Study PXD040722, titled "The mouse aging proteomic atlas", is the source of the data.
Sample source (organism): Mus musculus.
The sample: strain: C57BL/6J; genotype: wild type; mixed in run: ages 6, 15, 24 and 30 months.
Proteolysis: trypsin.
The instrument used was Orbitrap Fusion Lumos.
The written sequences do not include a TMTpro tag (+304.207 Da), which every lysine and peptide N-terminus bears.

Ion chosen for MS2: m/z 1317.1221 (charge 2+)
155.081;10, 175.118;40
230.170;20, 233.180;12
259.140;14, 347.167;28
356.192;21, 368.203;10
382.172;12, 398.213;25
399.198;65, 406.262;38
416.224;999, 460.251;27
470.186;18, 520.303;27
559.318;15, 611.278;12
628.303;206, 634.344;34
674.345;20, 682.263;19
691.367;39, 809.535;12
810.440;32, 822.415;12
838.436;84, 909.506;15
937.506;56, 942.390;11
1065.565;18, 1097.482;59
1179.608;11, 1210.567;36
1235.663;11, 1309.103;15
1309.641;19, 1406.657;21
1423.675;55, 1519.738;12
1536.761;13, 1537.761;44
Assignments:
416.22 y(4)
628.30 y(6)
838.44 b(5)
399.20 y(4)-NH3
1097.48 y(10)
937.51 b(6)
1423.68 b(10)
175.12 y(1)
691.37 b(4)
406.26 b(1)
1210.57 y(11)
634.34 b(3)
810.44 a(5)
520.30 b(2)
398.21 y(4)-H2O
1406.66 b(10)-NH3
674.35 b(4)-NH3
682.26 internal PEQDPD
470.19 internal PEQD
1065.57 b(7)
909.51 a(6)
1536.76 b(11)
1519.74 b(11)-NH3
611.28 y(6)-NH3
1179.61 b(8)
155.08 internal PG
Peptide: TNNGFVQNEDIPEQDPDPGSR (almost certain)
Mods: only the fixed ones
Calculated monoisotopic mass: 2632.2326 Da
Precursor mass error: -1.1 ppm
Matched intensity: 87%
Bonds covered: 13 of 20
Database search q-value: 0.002
From protein: Amino acid transporter heavy chain SLC3A1 (Slc3a1, Q91WV7)
Protein positions: 20-40
Precursor neutral mass: 2632.230 Da
Order not fixed by the main ion series: E9-D10, P12-D15, P16-D17, P18-S20